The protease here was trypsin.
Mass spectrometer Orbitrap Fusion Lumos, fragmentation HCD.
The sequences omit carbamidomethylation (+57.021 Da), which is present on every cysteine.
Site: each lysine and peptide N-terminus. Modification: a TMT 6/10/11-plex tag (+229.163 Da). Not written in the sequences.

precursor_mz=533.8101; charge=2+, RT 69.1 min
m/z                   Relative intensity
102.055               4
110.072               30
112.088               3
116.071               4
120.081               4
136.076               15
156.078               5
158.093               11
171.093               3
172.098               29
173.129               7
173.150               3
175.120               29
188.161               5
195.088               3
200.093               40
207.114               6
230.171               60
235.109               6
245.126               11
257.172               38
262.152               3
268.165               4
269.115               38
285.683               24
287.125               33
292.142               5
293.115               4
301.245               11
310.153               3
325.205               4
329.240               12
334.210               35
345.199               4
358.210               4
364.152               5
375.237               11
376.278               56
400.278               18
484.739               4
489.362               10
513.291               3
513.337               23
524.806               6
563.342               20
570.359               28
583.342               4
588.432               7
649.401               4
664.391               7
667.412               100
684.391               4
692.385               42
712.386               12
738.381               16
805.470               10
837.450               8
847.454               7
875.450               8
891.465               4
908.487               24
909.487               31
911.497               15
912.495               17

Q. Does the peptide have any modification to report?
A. No reportable modification.

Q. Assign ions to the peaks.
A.
y1 +R	175.12
y2 +S	262.15
y3 +L	375.24
y6 +AYE	738.38
b1 +V	329.24
b2 +A	400.28
b3 +Y	563.34
b4 +E	692.39
b5 +L	805.47
y1-NH3	158.09
y2-NH3	245.13
y3-NH3	358.21
a1	301.25
a4	664.39
p-H2O++	524.81
internal AYE	364.15
Imm-E	102.06
Imm-R-NH3	112.09
Imm-Y	136.08
cleaved tag	230.17

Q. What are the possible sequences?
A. VAYELSR (prob. 99%)

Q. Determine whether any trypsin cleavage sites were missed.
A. The peptide contains none.

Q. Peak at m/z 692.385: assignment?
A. m/z 692.385 is b4: the first 4 residues (VAYE), charge 1+.

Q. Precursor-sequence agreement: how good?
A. The m/z should be 533.8084 in theory, so the error is +3.3 ppm.

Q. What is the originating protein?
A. Glycerol-3-phosphate dehydrogenase [NAD(P)+] (gpsA, Q24VA4), residues 285 to 291.